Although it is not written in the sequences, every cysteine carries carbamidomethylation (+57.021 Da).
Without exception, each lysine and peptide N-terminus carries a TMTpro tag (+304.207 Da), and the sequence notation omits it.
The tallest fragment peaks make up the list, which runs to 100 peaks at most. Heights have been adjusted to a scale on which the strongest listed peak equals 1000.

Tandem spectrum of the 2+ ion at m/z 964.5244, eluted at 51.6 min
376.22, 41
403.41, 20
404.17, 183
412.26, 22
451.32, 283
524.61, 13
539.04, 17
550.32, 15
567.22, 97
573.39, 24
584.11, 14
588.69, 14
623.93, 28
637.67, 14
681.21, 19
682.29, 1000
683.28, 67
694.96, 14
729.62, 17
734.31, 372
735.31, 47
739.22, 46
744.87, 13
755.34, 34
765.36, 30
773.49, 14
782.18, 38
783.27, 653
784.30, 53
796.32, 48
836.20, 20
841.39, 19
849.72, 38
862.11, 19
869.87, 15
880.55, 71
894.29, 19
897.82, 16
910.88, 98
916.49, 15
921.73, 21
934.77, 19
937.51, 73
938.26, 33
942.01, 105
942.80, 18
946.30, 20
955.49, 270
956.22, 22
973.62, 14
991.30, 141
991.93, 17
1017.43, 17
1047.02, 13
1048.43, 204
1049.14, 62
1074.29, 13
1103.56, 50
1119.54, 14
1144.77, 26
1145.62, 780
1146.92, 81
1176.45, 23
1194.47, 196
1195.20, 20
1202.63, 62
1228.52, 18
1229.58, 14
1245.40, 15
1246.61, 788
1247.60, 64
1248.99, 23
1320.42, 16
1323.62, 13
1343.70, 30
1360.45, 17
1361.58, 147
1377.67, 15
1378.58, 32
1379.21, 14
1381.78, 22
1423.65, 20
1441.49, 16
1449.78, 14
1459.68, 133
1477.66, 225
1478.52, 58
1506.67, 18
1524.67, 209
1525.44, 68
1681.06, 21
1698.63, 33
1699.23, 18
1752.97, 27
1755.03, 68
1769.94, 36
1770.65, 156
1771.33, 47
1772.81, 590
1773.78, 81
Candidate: VYDTPGPCPSVK
Certainty: 99%
Elemental formula: C74[13C]14H140N16[15N]4O25S
Mass error: -1.4 ppm
Backbone bonds with an ion: 9 of 11
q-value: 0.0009
Taxon: Homo sapiens
Measured neutral mass: 1927.034 Da
Residues the ladder does not order: P7-C8, P9-S10
Ion assignments: {"b(3)": 682.29, "y(9)": 1246.61, "y(8)": 1145.62, "b(4)": 783.27, "y(4)": 734.31, "y(1)": 451.32, "parent-H2O(2+)": 955.49, "b(11)": 1477.66, "y(11)": 1524.67, "y(7)": 1048.43, "b(8)": 1194.47, "b(1)": 404.17, "y(10)": 1361.58, "y(6)": 991.30, "b(11)-H2O": 1459.68, "b(2)": 567.22, "b(6)": 937.51, "b(3) M+1": 683.28, "y(9) M+1": 1247.60, "b(11) M+1": 1478.52, "b(4) M+1": 784.30, "y(4) M+1": 735.31, "a(1)": 376.22, "a(4)": 755.34, "b(10)": 1378.58, "y(10)-H2O": 1343.70, "b(4)-H2O": 765.36, "y(9)(2+)": 623.93, "y(8)(2+)": 573.39, "b(8)-H2O": 1176.45, "y(2)": 550.32}

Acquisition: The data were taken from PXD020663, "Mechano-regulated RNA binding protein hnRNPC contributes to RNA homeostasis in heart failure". The sample was sourced from Homo sapiens. enzyme=trypsin. Fragmentation by CID; spectra measured on Orbitrap Fusion Lumos. Fragment m/z values are accurate only to about 0.5.